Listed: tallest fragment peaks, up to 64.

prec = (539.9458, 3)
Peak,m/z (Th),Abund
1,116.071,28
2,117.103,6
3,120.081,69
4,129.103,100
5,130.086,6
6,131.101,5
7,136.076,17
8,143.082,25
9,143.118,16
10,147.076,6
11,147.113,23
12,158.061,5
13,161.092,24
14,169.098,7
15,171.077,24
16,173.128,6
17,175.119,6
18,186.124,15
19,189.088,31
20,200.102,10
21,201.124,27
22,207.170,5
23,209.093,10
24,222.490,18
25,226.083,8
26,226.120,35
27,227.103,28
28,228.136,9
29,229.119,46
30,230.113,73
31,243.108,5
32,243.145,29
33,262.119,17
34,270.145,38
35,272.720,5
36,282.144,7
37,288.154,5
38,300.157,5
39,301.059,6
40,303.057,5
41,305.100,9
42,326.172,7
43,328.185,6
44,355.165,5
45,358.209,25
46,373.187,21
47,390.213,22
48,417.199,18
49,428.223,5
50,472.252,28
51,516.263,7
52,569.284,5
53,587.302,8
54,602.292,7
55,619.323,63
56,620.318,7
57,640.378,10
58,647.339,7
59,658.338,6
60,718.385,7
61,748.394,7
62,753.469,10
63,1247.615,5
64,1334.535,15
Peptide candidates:
1. STVEVAAQNVFNKPN | firm, 99%
Mods: none
Chemical formula: C70H112N20O24
Mass error: -0.2 ppm
Matched intensity: 43%
Bonds covered: 11 of 14
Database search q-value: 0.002
Source protein: Triosephosphate isomerase (SMACR_02004, A0A8S8ZJU5)
Protein positions: 57-71
Species: Sordaria macrospora
Measured neutral mass: 1616.816 Da
Termini: one end was not made by the enzyme
Order taken from the database: S1-T2, Q8-N9, P14-N15
Fragment annotation:
230.113: y2
120.081: Imm-F
619.323: y5
270.145: b3-H2O
189.088: b2
472.252: y4
358.209: y3
171.077: b2-H2O
161.092: a2
390.213: internal FNK
417.199: b4
587.302: b6
602.292: y5-NH3
718.385: y6
282.144: internal EVA-H2O
516.263: b5
328.185: internal VEV
658.338: b7
569.284: b6-H2O
288.154: b3
300.157: internal EVA

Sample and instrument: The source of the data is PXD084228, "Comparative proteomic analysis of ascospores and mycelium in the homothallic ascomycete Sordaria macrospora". Organism of origin: Sordaria macrospora. Recorded for this sample: genotype: wild type; medium: SWG medium. The digest was prepared with trypsin. Instrument: Q Exactive HF, HCD.